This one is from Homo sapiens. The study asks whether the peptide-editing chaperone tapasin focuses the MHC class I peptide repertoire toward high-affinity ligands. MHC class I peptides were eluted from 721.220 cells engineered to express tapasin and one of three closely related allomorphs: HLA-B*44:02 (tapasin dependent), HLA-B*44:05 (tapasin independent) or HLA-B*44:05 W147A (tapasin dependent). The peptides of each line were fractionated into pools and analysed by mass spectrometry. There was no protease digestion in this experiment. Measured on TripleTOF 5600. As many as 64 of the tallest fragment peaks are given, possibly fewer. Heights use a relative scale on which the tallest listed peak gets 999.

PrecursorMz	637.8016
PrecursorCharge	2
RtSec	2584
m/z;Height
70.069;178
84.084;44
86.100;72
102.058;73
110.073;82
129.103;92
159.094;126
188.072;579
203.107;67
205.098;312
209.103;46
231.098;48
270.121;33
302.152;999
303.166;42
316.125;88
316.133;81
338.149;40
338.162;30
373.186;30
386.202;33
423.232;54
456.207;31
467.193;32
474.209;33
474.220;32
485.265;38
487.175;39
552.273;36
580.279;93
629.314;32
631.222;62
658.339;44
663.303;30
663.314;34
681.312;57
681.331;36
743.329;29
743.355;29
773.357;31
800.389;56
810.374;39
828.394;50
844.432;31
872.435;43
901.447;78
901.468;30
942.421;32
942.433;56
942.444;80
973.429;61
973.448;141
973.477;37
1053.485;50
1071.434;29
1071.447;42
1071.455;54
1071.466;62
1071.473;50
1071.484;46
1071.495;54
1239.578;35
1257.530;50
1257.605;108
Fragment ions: 205.098 = y1, 302.152 = y2, 373.186 = y3, 231.098 = b2, 474.220 = b4, 658.339 = b6, 973.448 = b9, 456.207 = b4-H2O, 1053.485 = b10-NH3, 159.094 = Imm-W
Candidates: {"TEKDLAEDAPW": "firm"}
PTMs: none
Elemental formula: C56H83N13O21
Monoisotopic mass: 1273.5826 Da
Precursor mass error: +4.7 ppm
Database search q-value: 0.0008
Order not fixed by the main ion series: T1-E2, K3-D4, L5-A6, E7-D8